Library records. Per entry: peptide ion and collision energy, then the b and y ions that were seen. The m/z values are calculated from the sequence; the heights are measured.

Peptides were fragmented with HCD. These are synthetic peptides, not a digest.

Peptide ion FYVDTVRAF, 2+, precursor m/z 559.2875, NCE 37
  166.086 = 4 (y_1)
  237.123 = 1 (y_2)
  311.139 = 24 (b_2)
  393.224 = 7 (y_3)
  476.748 = 1 (b_8^2)
  492.293 = 9 (y_4)
  593.341 = 65 (y_5)
  708.367 = 75 (y_6)
  807.436 = 100 (y_7)
  970.499 = 18 (y_8)

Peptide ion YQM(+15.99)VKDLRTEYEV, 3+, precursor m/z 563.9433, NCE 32
  118.086 = 100 (y_1)
  247.129 = 2 (y_2)
  292.129 = 61 (b_2)
  410.192 = 1 (y_3)
  439.165 = 27 (b_3)
  525.774 = 5 (b_8^2)
  538.233 = 9 (b_4)
  539.235 = 3 (y_4)
  576.298 = 5 (b_9^2)
  576.798 = 12 (y_9^2)
  640.819 = 99 (b_10^2)
  699.850 = 15 (y_11^2)
  722.350 = 74 (b_11^2)
  763.880 = 4 (y_12^2)
  781.355 = 13 (b_6)
  786.872 = 77 (b_12^2)
  796.384 = 4 (y_6)
  909.468 = 3 (y_7)
  1024.495 = 3 (y_8)
  1152.589 = 8 (y_9)
  1280.630 = 3 (b_10)

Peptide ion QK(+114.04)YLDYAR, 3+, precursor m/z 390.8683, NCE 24
  175.119 = 12 (y_1)
  186.106 = 1 (b_2^2)
  205.113 = 7 (y_3^2)
  246.156 = 35 (y_2)
  262.627 = 2 (y_4^2)
  267.637 = 2 (b_3^2)
  319.169 = 2 (y_5^2)
  324.179 = 1 (b_4^2)
  371.204 = 4 (b_2)
  409.219 = 72 (y_3)
  521.769 = 2 (y_7^2)
  524.246 = 100 (y_4)
  534.267 = 9 (b_3)
  637.330 = 16 (y_5)
  647.351 = 2 (b_4)
  762.378 = 2 (b_5)
  800.394 = 12 (y_6)

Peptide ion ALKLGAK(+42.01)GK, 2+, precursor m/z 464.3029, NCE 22
  147.113 = 7 (y_1)
  185.128 = 9 (b_2)
  204.134 = 5 (y_2)
  313.223 = 16 (b_3)
  372.242 = 100 (y_7^2)
  374.240 = 4 (y_3)
  426.307 = 28 (b_4)
  428.784 = 12 (y_8^2)
  445.277 = 6 (y_4)
  483.329 = 2 (b_5)
  502.298 = 61 (y_5)
  615.382 = 69 (y_6)
  724.472 = 4 (b_7)
  743.477 = 29 (y_7)
  781.493 = 2 (b_8)

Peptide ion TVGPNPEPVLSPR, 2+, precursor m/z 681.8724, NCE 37
  175.119 = 2 (y_1)
  201.123 = 5 (b_2)
  258.145 = 3 (b_3)
  272.172 = 6 (y_2)
  334.708 = 9 (y_6^2)
  359.204 = 9 (y_3)
  447.756 = 6 (y_8^2)
  472.288 = 7 (y_4)
  553.304 = 1 (y_10^2)
  571.356 = 3 (y_5)
  668.409 = 75 (y_6)
  797.452 = 8 (y_7)
  894.504 = 100 (y_8)
  1008.547 = 13 (y_9)
  1105.600 = 6 (y_10)
  1162.621 = 16 (y_11)

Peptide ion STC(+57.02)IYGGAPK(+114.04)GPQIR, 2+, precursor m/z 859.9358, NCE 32
  175.119 = 9 (y_1)
  189.087 = 3 (b_2)
  349.118 = 27 (b_3)
  455.267 = 15 (y_7^2)
  462.202 = 8 (b_4)
  513.314 = 7 (y_4)
  570.336 = 17 (y_5)
  812.474 = 4 (y_6)
  909.526 = 78 (y_7)
  980.564 = 10 (y_8)
  1037.585 = 25 (y_9)
  1094.607 = 87 (y_10)
  1257.670 = 100 (y_11)
  1370.754 = 12 (y_12)

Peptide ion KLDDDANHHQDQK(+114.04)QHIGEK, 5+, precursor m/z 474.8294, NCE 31
  147.113 = 64 (y_1)
  223.634 = 5 (y_4^2)
  242.186 = 6 (b_2)
  276.155 = 8 (y_2)
  292.164 = 11 (y_5^2)
  333.177 = 100 (y_3)
  349.493 = 8 (b_9^3)
  356.193 = 5 (y_6^2)
  357.213 = 19 (b_3)
  430.522 = 11 (b_11^3)
  442.225 = 8 (y_10^3)
  446.261 = 61 (y_4)
  455.207 = 36 (b_8^2)
  472.240 = 52 (b_4)
  477.262 = 23 (y_7^2)
  487.911 = 19 (y_11^3)
  523.736 = 12 (b_9^2)
  533.598 = 40 (y_12^3)
  541.291 = 18 (y_8^2)
  571.612 = 37 (y_13^3)
  583.320 = 34 (y_5)
  587.267 = 76 (b_5)
  595.291 = 33 (y_14^3)
  598.805 = 13 (y_9^2)
  633.633 = 20 (y_15^3)
  642.293 = 14 (b_15^3)
  645.279 = 24 (b_11^2)
  658.304 = 22 (b_6)
  662.834 = 11 (y_10^2)
  671.976 = 46 (y_16^3)
  709.308 = 11 (b_12^2)
  710.318 = 93 (y_17^3)
  731.363 = 37 (y_11^2)
  856.914 = 7 (y_13^2)
  909.406 = 14 (b_8)
  953.516 = 10 (y_7)

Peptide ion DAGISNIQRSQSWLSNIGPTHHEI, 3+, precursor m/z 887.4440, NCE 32
  132.102 = 1 (y_1)
  187.071 = 33 (b_2)
  244.093 = 100 (b_3)
  357.177 = 24 (b_4)
  367.185 = 8 (y_6^2)
  395.696 = 11 (y_7^2)
  398.203 = 42 (y_3)
  444.209 = 9 (b_5)
  452.238 = 6 (y_8^2)
  509.259 = 4 (y_9^2)
  521.767 = 2 (b_10^2)
  535.262 = 25 (y_4)
  552.775 = 9 (y_10^2)
  558.252 = 5 (b_6)
  585.797 = 4 (b_11^2)
  609.317 = 3 (y_11^2)
  629.313 = 12 (b_12^2)
  636.310 = 7 (y_5)
  671.336 = 11 (b_7)
  722.352 = 4 (b_13^2)
  733.363 = 32 (y_6)
  778.894 = 5 (b_14^2)
  790.384 = 93 (y_7)
  799.394 = 3 (b_8)
  822.410 = 2 (b_15^2)
  903.468 = 19 (y_8)
  931.469 = 5 (y_16^2)
  935.974 = 3 (b_17^2)
  955.496 = 9 (b_9)
  995.498 = 10 (y_17^2)
  1017.511 = 18 (y_9)
  1042.528 = 7 (b_10)
  1052.040 = 4 (y_18^2)
  1104.543 = 39 (y_10)
  1109.062 = 10 (y_19^2)
  1152.578 = 36 (y_20^2)
  1170.586 = 9 (b_11)
  1209.120 = 2 (y_21^2)
  1217.627 = 12 (y_11)
  1237.630 = 5 (y_22^2)
  1257.618 = 17 (b_12)
  1403.707 = 2 (y_12)
  1443.698 = 4 (b_13)

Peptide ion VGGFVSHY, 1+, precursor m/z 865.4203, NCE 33
  157.097 = 2 (b_2)
  214.119 = 10 (b_3)
  319.140 = 100 (y_2)
  361.187 = 31 (b_4)
  406.172 = 69 (y_3)
  460.255 = 7 (b_5)
  505.241 = 17 (y_4)
  547.287 = 3 (b_6)
  652.309 = 5 (y_5)
  684.346 = 29 (b_7)
  709.330 = 8 (y_6)
  766.352 = 10 (y_7)

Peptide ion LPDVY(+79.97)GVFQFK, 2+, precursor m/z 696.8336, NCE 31
  147.113 = 6 (y_1)
  211.144 = 5 (b_2)
  294.181 = 12 (y_2)
  326.171 = 8 (b_3)
  422.240 = 5 (y_3)
  425.239 = 3 (b_4)
  534.252 = 3 (y_8^2)
  569.308 = 10 (y_4)
  591.765 = 2 (y_9^2)
  640.292 = 100 (y_10^2)
  668.269 = 2 (b_5)
  668.377 = 1 (y_5)
  725.398 = 11 (y_6)
  824.359 = 5 (b_7)
  968.428 = 21 (y_7)
  971.427 = 2 (b_8)
  1067.496 = 11 (y_8)
  1099.486 = 2 (b_9)
  1182.523 = 21 (y_9)
  1279.576 = 5 (y_10)

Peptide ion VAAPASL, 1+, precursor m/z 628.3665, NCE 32
  132.102 = 1 (y_1)
  171.113 = 11 (b_2)
  219.134 = 18 (y_2)
  242.150 = 8 (b_3)
  290.171 = 7 (y_3)
  339.203 = 6 (b_4)
  387.224 = 100 (y_4)
  410.240 = 4 (b_5)
  458.261 = 17 (y_5)
  497.272 = 3 (b_6)

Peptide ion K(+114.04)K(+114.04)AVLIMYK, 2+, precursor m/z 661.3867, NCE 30
  147.113 = 60 (y_1)
  310.176 = 100 (y_2)
  441.217 = 65 (y_3)
  441.282 = 13 (b_6^2)
  485.283 = 28 (b_2)
  506.802 = 6 (b_7^2)
  554.301 = 25 (y_4)
  556.320 = 13 (b_3)
  655.389 = 20 (b_4)
  667.385 = 30 (y_5)
  766.453 = 17 (y_6)
  768.473 = 35 (b_5)
  837.490 = 88 (y_7)
  881.557 = 52 (b_6)
  1012.597 = 55 (b_7)
  1079.628 = 22 (y_8)
  1175.661 = 19 (b_8)

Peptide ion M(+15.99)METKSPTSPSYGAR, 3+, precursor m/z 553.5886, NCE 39
  175.119 = 36 (y_1)
  246.156 = 3 (y_2)
  279.083 = 20 (b_2)
  303.178 = 19 (y_3)
  325.666 = 26 (y_6^2)
  369.182 = 3 (y_7^2)
  408.126 = 7 (b_3)
  466.241 = 40 (y_4)
  468.233 = 3 (y_9^2)
  509.173 = 6 (b_4)
  553.273 = 95 (y_5)
  637.268 = 2 (b_5)
  650.326 = 100 (y_6)
  724.300 = 8 (b_6)
  737.358 = 40 (y_7)
  838.405 = 13 (y_8)
  935.458 = 40 (y_9)
  1022.490 = 23 (y_10)